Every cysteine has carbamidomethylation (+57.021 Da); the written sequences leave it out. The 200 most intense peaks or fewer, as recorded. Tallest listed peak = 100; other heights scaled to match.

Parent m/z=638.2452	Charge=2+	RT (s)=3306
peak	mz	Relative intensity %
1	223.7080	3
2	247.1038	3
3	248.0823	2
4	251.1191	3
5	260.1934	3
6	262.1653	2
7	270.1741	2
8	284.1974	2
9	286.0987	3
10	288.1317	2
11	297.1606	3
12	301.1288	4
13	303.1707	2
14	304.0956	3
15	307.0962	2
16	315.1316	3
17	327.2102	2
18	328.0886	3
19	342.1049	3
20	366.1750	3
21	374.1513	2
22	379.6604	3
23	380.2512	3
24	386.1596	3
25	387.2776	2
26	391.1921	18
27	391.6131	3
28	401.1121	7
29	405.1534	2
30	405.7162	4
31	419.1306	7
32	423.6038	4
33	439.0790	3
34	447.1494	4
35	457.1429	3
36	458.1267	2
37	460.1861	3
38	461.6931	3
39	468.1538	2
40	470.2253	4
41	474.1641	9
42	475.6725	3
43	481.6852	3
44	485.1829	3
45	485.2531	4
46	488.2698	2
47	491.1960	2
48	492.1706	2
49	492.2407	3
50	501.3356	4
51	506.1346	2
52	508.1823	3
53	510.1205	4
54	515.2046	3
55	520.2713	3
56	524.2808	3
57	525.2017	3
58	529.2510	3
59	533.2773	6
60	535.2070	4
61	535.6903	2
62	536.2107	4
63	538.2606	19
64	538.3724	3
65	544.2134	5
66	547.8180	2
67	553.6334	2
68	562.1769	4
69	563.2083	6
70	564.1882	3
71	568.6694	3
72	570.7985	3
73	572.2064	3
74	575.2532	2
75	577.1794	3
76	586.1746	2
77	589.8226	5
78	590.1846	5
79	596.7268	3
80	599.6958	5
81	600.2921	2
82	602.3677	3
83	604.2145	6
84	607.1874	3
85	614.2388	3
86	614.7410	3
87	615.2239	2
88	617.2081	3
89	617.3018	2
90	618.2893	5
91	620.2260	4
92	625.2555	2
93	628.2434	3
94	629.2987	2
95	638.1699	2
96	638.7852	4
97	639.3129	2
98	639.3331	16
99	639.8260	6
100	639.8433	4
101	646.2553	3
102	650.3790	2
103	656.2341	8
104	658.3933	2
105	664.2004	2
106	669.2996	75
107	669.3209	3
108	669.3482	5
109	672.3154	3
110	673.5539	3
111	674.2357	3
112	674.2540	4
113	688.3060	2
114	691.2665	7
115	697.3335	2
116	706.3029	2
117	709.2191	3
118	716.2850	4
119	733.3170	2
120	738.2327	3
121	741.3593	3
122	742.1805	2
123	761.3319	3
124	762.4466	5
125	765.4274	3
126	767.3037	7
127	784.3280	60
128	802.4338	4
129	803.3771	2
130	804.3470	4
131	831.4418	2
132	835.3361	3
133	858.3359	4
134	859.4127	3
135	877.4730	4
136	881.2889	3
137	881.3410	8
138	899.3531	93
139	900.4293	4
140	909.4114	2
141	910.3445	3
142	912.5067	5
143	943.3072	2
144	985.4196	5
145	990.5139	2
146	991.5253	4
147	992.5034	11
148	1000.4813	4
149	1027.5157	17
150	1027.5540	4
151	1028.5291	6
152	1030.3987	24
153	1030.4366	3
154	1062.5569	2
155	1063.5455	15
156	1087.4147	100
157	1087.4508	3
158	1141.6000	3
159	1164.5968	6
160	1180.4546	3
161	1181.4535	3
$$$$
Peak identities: 1087.4147 = y9; 899.3531 = y7; 669.2996 = y5; 784.3280 = y6; 1030.3987 = y8; 538.2606 = y4; 391.1921 = y3; 881.3410 = y7-H2O; 767.3037 = y6-NH3; 544.2134 = y9^2; 535.2070 = y9-H2O^2; 304.0956 = GMD internal; 607.1874 = b6
Interpretation: GMGMDDMFTDR 0.99
PTMs: none
Molecular formula: C50H78N14O19S3
Error: +2.2 ppm
Intensity explained: 44%
Backbone bonds with an ion: 7 of 10
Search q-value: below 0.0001

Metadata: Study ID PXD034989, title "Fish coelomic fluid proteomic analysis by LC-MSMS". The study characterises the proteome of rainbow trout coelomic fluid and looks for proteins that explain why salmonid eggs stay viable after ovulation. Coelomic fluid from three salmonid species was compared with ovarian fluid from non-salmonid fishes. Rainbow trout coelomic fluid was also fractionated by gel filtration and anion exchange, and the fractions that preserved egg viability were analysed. Digest: trypsin. Instrument for these spectra: timsTOF Pro.